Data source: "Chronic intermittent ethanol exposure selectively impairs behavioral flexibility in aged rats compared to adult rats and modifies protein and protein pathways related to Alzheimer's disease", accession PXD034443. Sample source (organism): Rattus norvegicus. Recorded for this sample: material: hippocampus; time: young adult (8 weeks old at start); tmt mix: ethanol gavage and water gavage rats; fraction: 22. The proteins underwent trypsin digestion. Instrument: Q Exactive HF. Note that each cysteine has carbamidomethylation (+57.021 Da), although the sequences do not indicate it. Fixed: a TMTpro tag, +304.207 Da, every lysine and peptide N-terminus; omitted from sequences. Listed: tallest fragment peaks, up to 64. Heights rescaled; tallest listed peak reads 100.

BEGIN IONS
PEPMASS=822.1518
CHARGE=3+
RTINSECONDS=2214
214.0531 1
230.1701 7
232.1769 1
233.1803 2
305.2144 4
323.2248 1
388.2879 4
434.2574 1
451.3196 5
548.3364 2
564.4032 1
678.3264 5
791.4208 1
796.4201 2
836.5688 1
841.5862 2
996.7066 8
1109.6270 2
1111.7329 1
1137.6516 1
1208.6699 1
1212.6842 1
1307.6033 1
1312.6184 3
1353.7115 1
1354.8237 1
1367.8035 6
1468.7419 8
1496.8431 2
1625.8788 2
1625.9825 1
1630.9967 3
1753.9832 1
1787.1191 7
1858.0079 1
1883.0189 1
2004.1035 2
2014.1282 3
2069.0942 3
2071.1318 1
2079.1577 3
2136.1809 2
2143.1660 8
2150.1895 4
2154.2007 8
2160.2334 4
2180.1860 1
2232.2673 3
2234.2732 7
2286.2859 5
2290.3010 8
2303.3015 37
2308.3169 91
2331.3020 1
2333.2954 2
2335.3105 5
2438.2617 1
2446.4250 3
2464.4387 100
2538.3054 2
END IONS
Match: EEN(+0.98)KGGEDKLK, 90%
PTMs: deamidation on N3
Molecular formula: C83[13C]28H186N18[15N]8O34
Monoisotopic mass: 2463.4327 Da
Matched intensity: 37%
Bond coverage: 7 of 10
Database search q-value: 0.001
Protein match: 14-3-3 protein epsilon (Ywhae, P62260)
Taxon: Rattus norvegicus
Neutral mass: 2463.434 Da
Order not fixed by the main ion series: E2-N3, G5-E7
Assignments:
451.32,y1
564.40,y2
996.71,y3
1111.73,y4
1354.82,y7
1787.12,y8
434.26,b1
678.33,b3
1353.71,b7
1468.74,b8
2014.13,b10
1883.02,b9-H2O
2464.44,prec
305.21,tag ion